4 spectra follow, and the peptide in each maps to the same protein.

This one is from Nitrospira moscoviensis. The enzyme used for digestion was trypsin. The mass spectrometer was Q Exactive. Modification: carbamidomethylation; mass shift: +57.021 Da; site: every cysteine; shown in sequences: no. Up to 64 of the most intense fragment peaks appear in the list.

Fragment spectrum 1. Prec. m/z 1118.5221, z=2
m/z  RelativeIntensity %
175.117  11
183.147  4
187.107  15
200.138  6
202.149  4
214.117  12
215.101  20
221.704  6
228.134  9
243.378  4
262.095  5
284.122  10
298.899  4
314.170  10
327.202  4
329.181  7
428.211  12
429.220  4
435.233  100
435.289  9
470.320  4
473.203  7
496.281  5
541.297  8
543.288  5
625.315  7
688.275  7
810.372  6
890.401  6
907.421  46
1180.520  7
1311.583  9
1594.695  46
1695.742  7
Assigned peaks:
175.12 y1 +R
435.23 y3 +PY
810.37 y6 +PYD
907.42 y7 +P
1311.58 y10 +MCL
1594.70 y13 +PAD
1695.74 y14 +T
215.10 b2 +DV
314.17 b3 +V
428.21 b4 +N
541.30 b5 +L
890.40 y7-NH3
625.32 b6-NH3
187.11 a2
200.14 int(NL-CO)
214.12 int(VN)
228.13 int(NL)
284.12 int(PAD)
327.20 int(VNL)
329.18 int(NLT)
473.20 int(PPYD)
688.28 int(PADMCL)
Proposed sequence: DVVNLTPADMCLPPYDPYR - 99%

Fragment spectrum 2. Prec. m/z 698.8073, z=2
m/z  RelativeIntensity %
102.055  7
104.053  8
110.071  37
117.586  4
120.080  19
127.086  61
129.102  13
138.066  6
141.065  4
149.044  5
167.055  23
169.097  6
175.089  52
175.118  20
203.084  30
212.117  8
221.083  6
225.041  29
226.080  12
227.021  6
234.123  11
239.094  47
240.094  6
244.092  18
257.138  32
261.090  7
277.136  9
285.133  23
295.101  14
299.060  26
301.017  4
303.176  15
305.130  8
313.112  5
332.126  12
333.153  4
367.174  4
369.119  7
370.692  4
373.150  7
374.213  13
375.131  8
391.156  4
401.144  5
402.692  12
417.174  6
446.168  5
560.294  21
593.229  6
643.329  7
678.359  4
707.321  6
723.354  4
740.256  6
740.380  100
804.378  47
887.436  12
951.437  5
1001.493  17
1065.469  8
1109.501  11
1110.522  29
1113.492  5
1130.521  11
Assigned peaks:
175.12 y1 +R
303.18 y3 +GA
374.21 y4 +A
560.29 y5 +W
707.32 y6 +M[+15.9949]
804.38 y7 +P
402.69 y7++
951.44 y8 +F
203.08 b2 +AM
332.13 b3 +E
446.17 b4 +N
593.23 b5 +F
643.33 y6-CH4SO
740.38 y7-CH4SO
370.69 y7-CH4SO++
1001.49 y9-CH4SO
175.09 a2
373.15 int(ENF-H2O)
375.13 int(MEN)
391.16 int(ENF)
102.06 imm E
104.05 imm M
120.08 imm F
Proposed sequence: AMENFPM[+15.9949]WAGAR - 99%

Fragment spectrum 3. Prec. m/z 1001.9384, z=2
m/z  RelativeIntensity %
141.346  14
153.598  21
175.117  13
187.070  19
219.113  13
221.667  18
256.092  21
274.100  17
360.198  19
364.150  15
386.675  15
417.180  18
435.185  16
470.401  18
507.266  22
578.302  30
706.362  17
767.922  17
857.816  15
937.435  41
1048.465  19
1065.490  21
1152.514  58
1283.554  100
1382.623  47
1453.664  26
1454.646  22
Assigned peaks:
175.12 y1 +R
360.20 y4 +GGA
507.27 y5 +F
578.30 y6 +A
706.36 y8 +GA
937.44 y10 +CA
1065.49 y11 +Q
1152.51 y12 +S
1283.55 y13 +M
1382.62 y14 +V
1453.66 y15 +A
187.07 b2 +GE
274.10 b3 +S
1048.47 y11-NH3
256.09 b3-H2O
219.11 int(FA)
364.15 int(SEF)
435.19 int(SEFA)
Proposed sequence: GESEFAVMSQCAGAAFGGAR - 99%

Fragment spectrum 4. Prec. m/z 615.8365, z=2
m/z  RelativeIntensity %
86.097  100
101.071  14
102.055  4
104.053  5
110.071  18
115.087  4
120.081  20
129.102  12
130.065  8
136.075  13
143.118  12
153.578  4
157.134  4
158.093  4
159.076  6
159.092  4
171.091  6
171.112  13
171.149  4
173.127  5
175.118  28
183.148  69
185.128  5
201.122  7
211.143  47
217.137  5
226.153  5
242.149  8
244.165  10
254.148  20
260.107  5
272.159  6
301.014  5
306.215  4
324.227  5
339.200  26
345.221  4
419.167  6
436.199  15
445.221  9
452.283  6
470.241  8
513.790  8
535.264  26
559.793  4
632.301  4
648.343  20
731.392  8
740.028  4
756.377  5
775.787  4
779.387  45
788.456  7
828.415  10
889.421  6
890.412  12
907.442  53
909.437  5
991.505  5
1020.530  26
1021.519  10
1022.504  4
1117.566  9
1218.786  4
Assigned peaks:
175.12 y1 +R
436.20 y3 +TC
535.26 y4 +V
648.34 y5 +I
779.39 y6 +M
907.44 y7 +Q
1020.53 y8 +I
1117.57 y9 +P
211.14 b2 +LP
324.23 b3 +I
452.28 b4 +Q
158.09 y1-NH3
419.17 y3-NH3
889.42 y7-H2O
890.41 y7-NH3
445.22 y7-H2O++
306.22 b3-H2O
183.15 a2
173.13 int(VT-CO)
201.12 int(VT)
242.15 int(IQ)
260.11 int(QM)
339.20 int(PIQ)
470.24 int(PIQM)
86.10 imm L/I
101.07 imm Q
104.05 imm M
Proposed sequence: LPIQMIVTCR - 99%

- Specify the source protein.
  Pyruvate:ferredoxin oxidoreductase alpha subunit (porA, A0A0K2G8Q9).

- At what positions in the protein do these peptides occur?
  GESEFAVMSQCAGAAFGGAR (83-102), AMENFPMWAGAR (115-126), LPIQMIVTCR (127-136), DVVNLTPADMCLPPYDPYR (204-222).

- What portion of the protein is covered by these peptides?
  61/403 residues (15%).